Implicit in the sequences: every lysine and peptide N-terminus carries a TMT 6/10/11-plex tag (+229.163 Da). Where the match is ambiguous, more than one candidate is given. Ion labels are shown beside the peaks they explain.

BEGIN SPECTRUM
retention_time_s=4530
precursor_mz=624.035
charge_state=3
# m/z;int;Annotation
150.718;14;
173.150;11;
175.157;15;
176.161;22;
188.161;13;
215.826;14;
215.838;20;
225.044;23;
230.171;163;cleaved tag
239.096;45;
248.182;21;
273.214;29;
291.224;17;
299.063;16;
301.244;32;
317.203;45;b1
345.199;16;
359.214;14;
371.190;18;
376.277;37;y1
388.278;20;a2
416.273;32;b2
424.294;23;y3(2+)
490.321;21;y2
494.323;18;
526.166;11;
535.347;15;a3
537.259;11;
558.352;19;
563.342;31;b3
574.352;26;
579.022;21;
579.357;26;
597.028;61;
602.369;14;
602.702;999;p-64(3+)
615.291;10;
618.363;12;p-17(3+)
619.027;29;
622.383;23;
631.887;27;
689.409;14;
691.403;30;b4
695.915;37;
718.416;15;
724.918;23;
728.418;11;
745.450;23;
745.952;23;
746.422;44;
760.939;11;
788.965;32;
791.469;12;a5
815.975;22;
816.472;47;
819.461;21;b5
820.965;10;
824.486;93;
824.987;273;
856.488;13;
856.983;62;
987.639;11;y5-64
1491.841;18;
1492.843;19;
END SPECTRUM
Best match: SVFQQGM(ox)KNK, highly likely, 90%
Mods: oxidation on M7
Molecular formula: C74[13C]12H143N18[15N]3O22S
Calculated monoisotopic mass: 1869.0751 Da
Share of listed intensity explained: 51%
Bond coverage: 8 of 9
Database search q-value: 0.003
Neutral mass: 1869.083 Da
Specificity: one end was not made by the enzyme
Stretches of unproven order: G6-M7

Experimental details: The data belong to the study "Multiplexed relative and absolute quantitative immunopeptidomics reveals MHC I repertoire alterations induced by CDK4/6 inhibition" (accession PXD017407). Sample from Homo sapiens. Digestion protease: trypsin. The fragmentation method was HCD, and the measurements were made on Q Exactive HF.